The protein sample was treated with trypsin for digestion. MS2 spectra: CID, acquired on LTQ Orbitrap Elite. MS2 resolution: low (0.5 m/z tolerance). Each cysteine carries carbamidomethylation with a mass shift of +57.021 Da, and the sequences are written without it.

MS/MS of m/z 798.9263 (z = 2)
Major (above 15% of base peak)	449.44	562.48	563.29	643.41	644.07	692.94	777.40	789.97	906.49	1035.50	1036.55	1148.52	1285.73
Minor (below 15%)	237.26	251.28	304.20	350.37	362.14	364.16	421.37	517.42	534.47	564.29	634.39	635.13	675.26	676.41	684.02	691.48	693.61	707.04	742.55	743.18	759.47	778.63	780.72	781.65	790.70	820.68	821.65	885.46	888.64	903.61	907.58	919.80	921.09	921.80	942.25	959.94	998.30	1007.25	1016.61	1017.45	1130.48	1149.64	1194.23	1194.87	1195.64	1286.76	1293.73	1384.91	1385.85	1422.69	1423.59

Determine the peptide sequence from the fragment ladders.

The 2+ precursor ion, m/z 798.9263, has neutral mass 1595.838 Da.

The y ions, taken from the C-terminus, build up from water plus a proton (19.018):
y2 304.20: +285.18 = maybe E + R, or V + W; order not shown
y4 563.29: +259.09 = maybe C(+57.02) + V, or K/Q + M; order not shown
y5 676.41: +113.12 = L/I
y6 777.40: +100.99 = T
y7 906.49: +129.09 = E
y8 1035.50: +129.01 = E
y9 1148.52: +113.02 = L/I
y10 1285.73: +137.21 = H
Subtract the last y ion from the whole peptide (MH+): 311.12 = residues not identified by this step

We read the b series from the N-terminus, starting from a proton (1.007):
b? 449.44: +448.43 = residues not identified by this step
b? 562.48: +113.04 = L/I
b? 691.48: +129.00 = E
b? 1293.73: +602.25 = residues not identified by this step
b? 1422.69: +128.96 = E
Delta (MH+ - H2O - last b): 156.14 = R

From these steps alone: [311.12]HLEETL[259.09]ER. L = Leu or Ile.

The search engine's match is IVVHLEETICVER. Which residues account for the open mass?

The gap of 311.12 is IVV, calculated 311.221.
The gap of 259.09 is C[Carbamidomethyl]V, calculated 259.099.
The peptide's calculated mass is 1595.834 Da.

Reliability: confident
Fragment annotation:
- y2, 304.20
- y4, 563.29
- y5, 676.41
- y6, 777.40
- y7, 906.49
- y8, 1035.50
- y9, 1148.52
- y10, 1285.73
- y10^2+, 643.41
- y11^2+, 692.94
- y12^2+, 742.55
- b4, 449.44
- b5, 562.48
- b6, 691.48
- b11, 1293.73
- b12, 1422.69
- y6-H2O, 759.47
- y8-H2O, 1017.45
- y10-H2O^2+, 634.39
- b8-H2O, 903.61
- b9-H2O, 1016.61
- a4, 421.37
- a5, 534.47
- parent-H2O^2+, 789.97
- y4 M+1, 564.29
- y7 M+1, 907.58
- y8 M+1, 1036.55
- y9 M+1, 1149.64
- y10 M+1, 1286.76